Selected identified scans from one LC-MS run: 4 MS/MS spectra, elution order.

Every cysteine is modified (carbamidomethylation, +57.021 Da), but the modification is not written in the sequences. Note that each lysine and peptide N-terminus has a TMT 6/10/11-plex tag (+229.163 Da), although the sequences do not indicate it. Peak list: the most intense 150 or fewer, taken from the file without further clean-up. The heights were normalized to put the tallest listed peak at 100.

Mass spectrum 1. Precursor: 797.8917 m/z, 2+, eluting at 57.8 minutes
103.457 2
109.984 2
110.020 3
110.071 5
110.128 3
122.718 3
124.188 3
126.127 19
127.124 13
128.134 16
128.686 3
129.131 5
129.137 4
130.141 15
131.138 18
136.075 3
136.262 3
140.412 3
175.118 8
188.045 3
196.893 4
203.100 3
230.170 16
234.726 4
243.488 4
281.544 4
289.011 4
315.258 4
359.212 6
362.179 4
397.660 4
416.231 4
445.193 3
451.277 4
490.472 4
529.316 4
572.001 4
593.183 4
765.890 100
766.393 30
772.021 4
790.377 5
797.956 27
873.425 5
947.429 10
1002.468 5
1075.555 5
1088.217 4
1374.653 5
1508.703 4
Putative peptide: EGIECEVINM(+15.99)R
Estimated confidence: fairly high
PTMs: oxidation on M10; Theoretical neutral mass: 1593.7694 Da; Cleavages seen: 5 of 10; Order taken from the database: E4-E6, V7-M10
Peak annotations: 126.127 is reporter | 127.124 is reporter | 128.134 is reporter | 129.131 is reporter | 129.137 is reporter | 130.141 is reporter | 131.138 is reporter | 175.118 is y1 | 230.170 is whole tag | 359.212 is b1 | 416.231 is b2 | 529.316 is b3 | 765.890 is prec-CH4SO²⁺ | 766.393 is prec-CH4SO²⁺ 13C | 873.425 is y7-CH4SO | 947.429 is b6 | 1002.468 is y8-CH4SO

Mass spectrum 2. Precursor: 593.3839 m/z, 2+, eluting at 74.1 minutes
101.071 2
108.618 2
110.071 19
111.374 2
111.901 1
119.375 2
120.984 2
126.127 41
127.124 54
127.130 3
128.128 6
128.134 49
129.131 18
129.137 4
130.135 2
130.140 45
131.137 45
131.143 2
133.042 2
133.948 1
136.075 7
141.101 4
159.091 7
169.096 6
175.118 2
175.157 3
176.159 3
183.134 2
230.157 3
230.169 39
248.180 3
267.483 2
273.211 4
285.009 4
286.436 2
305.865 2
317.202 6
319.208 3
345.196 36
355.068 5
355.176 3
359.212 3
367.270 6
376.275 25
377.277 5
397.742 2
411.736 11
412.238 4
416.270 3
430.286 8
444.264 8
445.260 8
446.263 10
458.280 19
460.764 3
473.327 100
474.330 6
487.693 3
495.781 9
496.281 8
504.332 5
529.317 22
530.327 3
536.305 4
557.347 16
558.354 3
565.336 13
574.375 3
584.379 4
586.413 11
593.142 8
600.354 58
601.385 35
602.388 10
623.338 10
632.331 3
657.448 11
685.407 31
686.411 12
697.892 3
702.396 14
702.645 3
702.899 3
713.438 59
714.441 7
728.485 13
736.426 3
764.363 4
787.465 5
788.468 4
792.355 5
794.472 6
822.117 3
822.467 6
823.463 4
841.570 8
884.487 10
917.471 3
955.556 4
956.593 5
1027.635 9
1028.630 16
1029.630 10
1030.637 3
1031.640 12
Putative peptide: DLAAIPK
Estimated confidence: fairly high
Runners-up: DLAALPK (very low)
PTMs: only the fixed ones; Theoretical neutral mass: 1184.7535 Da; Cleavages seen: 6 of 6; Order taken from the database: none
Peak annotations, assuming the first: 126.127 is reporter | 127.124 is reporter | 127.130 is reporter | 128.128 is reporter | 128.134 is reporter | 129.131 is reporter | 129.137 is reporter | 130.135 is reporter | 130.140 is reporter | 131.137 is reporter | 131.143 is reporter | 230.169 is whole tag | 317.202 is a1 | 345.196 is b1 | 376.275 is y1 | 377.277 is y1 13C | 430.286 is a2 | 458.280 is b2 | 473.327 is y2 | 474.330 is y2 13C | 529.317 is b3 | 584.379 is prec-H2O²⁺ | 586.413 is y3 | 600.354 is b4 | 657.448 is y4 | 713.438 is b5 | 714.441 is b5 13C | 728.485 is y5 | 841.570 is y6
Apparently also in the isolation window: DVLQHPAWPQK/3 at m/z 593.01, with 444.264 is b2 | 504.332 is y2 | 557.347 is b3 | 601.385 is y3 | 685.407 is b4 | 787.465 is y4 | 822.467 is b5 | 955.556 is y6

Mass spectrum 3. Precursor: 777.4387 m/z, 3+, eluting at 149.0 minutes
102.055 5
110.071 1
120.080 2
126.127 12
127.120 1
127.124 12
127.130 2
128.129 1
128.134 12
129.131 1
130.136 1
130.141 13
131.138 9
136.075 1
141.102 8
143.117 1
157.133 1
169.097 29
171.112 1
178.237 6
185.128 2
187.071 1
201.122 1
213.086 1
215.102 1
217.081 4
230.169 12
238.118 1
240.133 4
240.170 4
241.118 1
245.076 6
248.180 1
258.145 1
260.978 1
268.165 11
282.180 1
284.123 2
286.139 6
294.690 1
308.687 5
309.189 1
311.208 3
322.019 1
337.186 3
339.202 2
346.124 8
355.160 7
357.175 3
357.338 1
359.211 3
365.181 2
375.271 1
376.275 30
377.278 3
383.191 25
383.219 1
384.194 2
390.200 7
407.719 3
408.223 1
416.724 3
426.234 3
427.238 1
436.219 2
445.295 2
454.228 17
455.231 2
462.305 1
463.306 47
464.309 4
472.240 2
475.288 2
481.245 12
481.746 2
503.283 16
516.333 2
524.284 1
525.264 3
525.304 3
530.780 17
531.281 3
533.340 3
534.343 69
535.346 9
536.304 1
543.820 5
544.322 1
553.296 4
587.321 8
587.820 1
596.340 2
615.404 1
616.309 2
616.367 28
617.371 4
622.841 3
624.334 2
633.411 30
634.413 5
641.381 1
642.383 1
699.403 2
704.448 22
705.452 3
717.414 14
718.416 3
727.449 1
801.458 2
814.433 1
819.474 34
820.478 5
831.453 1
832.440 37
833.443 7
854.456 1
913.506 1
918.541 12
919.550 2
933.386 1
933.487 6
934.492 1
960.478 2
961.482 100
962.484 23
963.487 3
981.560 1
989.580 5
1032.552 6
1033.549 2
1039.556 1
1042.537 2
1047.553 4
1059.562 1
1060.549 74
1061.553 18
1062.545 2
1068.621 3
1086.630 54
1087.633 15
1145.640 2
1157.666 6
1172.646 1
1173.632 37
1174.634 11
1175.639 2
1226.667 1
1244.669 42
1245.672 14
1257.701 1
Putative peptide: CIITDEVLAPAVDAVASK
Estimated confidence: high
PTMs: only the fixed ones; Theoretical neutral mass: 2329.2969 Da; Cleavages seen: 17 of 17; Order taken from the database: none
Peak annotations: 102.055 is immonium E | 126.127 is reporter | 127.120 is reporter | 127.124 is reporter | 127.130 is reporter | 128.129 is reporter | 128.134 is reporter | 129.131 is reporter | 130.136 is reporter | 130.141 is reporter | 131.138 is reporter | 141.102 is int(AP-CO) | 143.117 is int(AV-CO) | 157.133 is int(LA-CO) | 169.097 is int(AP) | 171.112 is int(AV) | 185.128 is int(LA) | 187.071 is int(DA) | 215.102 is int(VD) | 217.081 is int(TD) | 230.169 is whole tag | 240.133 is int(APA) | 245.076 is int(DE) | 258.145 is int(VAS) | 268.165 is int(PAV) | 282.180 is int(LAP) | 286.139 is int(AVD) | 339.202 is int(APAV) | 346.124 is int(TDE) | 357.175 is int(AVDA) | 376.275 is y1 | 377.278 is y1 13C | 383.191 is int(PAVD) | 384.194 is int(PAVD) 13C | 390.200 is b1 | 445.295 is y2-H2O | 454.228 is int(PAVDA) | 455.231 is int(PAVDA) 13C | 463.306 is y2 | 464.309 is y2 13C | 475.288 is a2 | 503.283 is b2 | 516.333 is y3-H2O | 534.343 is y3 | 535.346 is y3 13C | 543.820 is y9²⁺ | 544.322 is y9²⁺ 13C | 553.296 is int(PAVDAV) | 615.404 is y4-H2O | 616.367 is b3 | 617.371 is b3 13C | 633.411 is y4 | 634.413 is y4 13C | 699.403 is b4-H2O | 704.448 is y5 | 705.452 is y5 13C | 717.414 is b4 | 718.416 is b4 13C | 801.458 is y6-H2O | 814.433 is b5-H2O | 819.474 is y6 | 820.478 is y6 13C | 832.440 is b5 | 833.443 is b5 13C | 918.541 is y7 | 919.550 is y7 13C | 933.487 is a6 | 934.492 is a6 13C | 961.482 is b6 | 962.484 is b6 13C | 963.487 is b6 13C2 | 989.580 is y8 | 1032.552 is a7 | 1033.549 is a7 13C | 1042.537 is b7-H2O | 1060.549 is b7 | 1061.553 is b7 13C | 1068.621 is y9-H2O | 1086.630 is y9 | 1087.633 is y9 13C | 1145.640 is a8 | 1157.666 is y10 | 1173.632 is b8 | 1174.634 is b8 13C | 1175.639 is b8 13C2 | 1226.667 is b9-H2O | 1244.669 is b9 | 1245.672 is b9 13C

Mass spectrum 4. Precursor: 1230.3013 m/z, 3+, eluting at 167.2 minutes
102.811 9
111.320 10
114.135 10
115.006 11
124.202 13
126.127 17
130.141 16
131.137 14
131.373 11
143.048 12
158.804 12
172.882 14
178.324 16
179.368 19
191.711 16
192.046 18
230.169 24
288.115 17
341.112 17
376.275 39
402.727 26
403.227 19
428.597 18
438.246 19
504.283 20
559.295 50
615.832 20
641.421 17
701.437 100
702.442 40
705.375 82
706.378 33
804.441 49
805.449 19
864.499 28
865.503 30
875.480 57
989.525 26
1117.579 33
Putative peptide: AFAADVANQLATDAVQIFGGSGFNTEYPVEK
Estimated confidence: fairly high
PTMs: only the fixed ones; Theoretical neutral mass: 3687.8826 Da; Cleavages seen: 8 of 30; Order taken from the database: A1-D5, L10-E26, P28-E30
Peak annotations: 126.127 is reporter | 130.141 is reporter | 131.137 is reporter | 230.169 is whole tag | 376.275 is y1 | 701.437 is y4 | 702.442 is y4 13C | 705.375 is b5 | 706.378 is b5 13C | 804.441 is b6 | 805.449 is b6 13C | 864.499 is y5 | 865.503 is y5 13C | 875.480 is b7 | 989.525 is b8 | 1117.579 is b9

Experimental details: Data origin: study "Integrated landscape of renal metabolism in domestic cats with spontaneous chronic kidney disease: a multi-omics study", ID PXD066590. Source species: Felis catus. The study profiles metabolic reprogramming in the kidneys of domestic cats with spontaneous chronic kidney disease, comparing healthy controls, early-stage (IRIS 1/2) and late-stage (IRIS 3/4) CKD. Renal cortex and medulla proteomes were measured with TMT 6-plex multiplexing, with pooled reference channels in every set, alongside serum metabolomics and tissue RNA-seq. Recorded for this sample: material: kidney cortex. Protease: trypsin. Source instrument: Orbitrap Fusion Lumos.